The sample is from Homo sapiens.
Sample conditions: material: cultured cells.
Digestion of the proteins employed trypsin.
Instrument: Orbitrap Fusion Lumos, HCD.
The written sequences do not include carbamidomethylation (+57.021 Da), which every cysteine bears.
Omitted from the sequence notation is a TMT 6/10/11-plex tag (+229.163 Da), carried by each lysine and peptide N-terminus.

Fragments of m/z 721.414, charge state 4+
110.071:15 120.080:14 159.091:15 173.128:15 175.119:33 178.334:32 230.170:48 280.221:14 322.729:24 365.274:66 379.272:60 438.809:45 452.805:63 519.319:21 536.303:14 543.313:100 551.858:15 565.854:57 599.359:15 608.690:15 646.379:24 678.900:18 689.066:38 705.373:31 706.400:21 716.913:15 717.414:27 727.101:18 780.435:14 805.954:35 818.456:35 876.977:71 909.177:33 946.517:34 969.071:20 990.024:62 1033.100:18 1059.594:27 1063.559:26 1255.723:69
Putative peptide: KGIFPEPERDPVIQICSLGLR
Confidence in the match: 99%
Monoisotopic mass: 2881.6254 Da
Bond coverage: 11 of 20
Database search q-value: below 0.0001
From protein: DNA polymerase delta catalytic subunit (POLD1, P28340)
Position in protein: 323-343
Taxon: Homo sapiens
Measured neutral mass: 2881.627 Da
Stretches of unproven order: K1-G2, P5-E6, P7-E8, R9-D10, P11-V12, C16-L20
Peaks accounted for: imm F (120.080), y1 (175.119), whole tag (230.170), b2^2+ (322.729), b3^2+ (379.272), b4^2+ (452.805), b10^3+ (543.313), b6^2+ (565.854), b12^3+ (608.690), b13^3+ (646.379), b8^2+ (678.900), b14^3+ (689.066), y6 (705.373), precursor-H2O^4+ (716.913), b10-NH3^2+ (805.954), y7 (818.456), y15^2+ (876.977), y8 (946.517), b13^2+ (969.071), y17^2+ (990.024), b14^2+ (1033.100), y9 (1059.594), y18^2+ (1063.559), y11 (1255.723)